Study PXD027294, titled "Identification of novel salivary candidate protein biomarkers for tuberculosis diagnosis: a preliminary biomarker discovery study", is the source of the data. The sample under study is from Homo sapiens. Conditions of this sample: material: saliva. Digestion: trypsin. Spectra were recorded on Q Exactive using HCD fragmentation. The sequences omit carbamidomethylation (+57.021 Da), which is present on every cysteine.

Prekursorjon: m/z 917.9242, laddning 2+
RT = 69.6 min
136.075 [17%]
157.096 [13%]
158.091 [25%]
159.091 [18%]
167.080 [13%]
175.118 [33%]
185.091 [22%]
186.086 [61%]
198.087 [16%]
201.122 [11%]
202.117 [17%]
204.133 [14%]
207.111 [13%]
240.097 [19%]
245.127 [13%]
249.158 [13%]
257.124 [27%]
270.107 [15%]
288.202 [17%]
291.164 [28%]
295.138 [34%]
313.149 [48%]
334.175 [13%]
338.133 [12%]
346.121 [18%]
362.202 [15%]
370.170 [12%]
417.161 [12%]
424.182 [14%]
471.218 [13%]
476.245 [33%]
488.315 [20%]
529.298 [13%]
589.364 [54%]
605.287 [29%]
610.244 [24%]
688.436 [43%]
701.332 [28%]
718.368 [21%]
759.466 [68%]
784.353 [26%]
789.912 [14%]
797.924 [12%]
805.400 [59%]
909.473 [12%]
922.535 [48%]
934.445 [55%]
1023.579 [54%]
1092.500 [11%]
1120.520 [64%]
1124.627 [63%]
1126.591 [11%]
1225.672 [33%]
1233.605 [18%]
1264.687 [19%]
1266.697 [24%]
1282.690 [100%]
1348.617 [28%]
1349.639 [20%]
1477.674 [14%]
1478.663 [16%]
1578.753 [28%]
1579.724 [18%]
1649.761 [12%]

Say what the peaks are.
204.133 y2 +GK, 291.164 y3 +S, 362.202 y4 +A, 476.245 y5 +N, 605.287 y6 +E, 718.368 y7 +L, 805.400 y8 +S, 934.445 y9 +E, 1120.520 y10 +W, 1233.605 y11 +L, 1348.617 y12 +D, 1477.674 y13 +E, 1649.761 y15 +AT, 186.086 b2 +NA, 257.124 b3 +A, 240.097 b3-NH3, 158.091 a2, 346.121 internal-TED, 417.161 internal-ATED, 159.091 immonium W

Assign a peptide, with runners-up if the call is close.
NAATEDLWESLENASGK 99%

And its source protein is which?
Puromycin-sensitive aminopeptidase (NPEPPS, P55786), residues 472 to 488.

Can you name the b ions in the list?
b2 and b3.

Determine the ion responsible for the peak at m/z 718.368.
m/z 718.368 = y7; the last 7 residues (LENASGK), charge 1+.